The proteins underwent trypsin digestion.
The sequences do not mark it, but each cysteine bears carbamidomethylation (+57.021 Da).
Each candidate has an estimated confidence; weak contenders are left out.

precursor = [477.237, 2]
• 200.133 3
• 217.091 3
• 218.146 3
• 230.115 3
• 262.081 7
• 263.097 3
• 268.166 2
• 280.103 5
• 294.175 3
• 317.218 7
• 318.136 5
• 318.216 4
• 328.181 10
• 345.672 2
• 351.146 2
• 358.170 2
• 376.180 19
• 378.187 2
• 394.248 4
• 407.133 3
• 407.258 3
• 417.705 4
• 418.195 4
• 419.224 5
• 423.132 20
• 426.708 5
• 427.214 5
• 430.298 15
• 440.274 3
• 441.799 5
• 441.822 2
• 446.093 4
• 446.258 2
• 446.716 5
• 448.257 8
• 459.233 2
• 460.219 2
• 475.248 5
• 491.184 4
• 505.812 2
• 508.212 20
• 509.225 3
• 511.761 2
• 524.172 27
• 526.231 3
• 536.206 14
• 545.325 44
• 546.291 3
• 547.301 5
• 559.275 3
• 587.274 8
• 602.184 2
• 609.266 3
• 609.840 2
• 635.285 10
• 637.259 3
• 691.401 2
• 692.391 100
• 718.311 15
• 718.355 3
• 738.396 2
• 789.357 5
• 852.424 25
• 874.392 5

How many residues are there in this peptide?
The peptide is 8 residues long.

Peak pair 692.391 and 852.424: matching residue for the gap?
Gap: 160.033 | Match: cysteine (C) with carbamidomethylation | Residue mass: 160.031

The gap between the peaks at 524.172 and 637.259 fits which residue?
The interval measures 113.087 and matches leucine or isoleucine (L/I), residue mass 113.084.

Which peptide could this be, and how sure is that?
TCFDIVAK
Chance of being right: 0.99
Other possibilities: none

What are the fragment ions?
218.15 is y2, 262.08 is b2, 317.22 is y3, 417.71 is y7-18(2+), 418.20 is y7-17(2+), 423.13 is int CFD, 426.71 is y7(2+), 427.21 is y7(2+) iso1, 430.30 is y4, 475.25 is int FDIV, 524.17 is b4, 545.33 is y5, 609.27 is a5, 637.26 is b5, 692.39 is y6, 718.31 is b6-18, 789.36 is b7-18, 852.42 is y7

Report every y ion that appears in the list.
y2, y3, y4, y5, y6 and y7.

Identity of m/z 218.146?
You are looking at y2 at m/z 218.146, which corresponds to the last 2 residues (AK), charge 1+.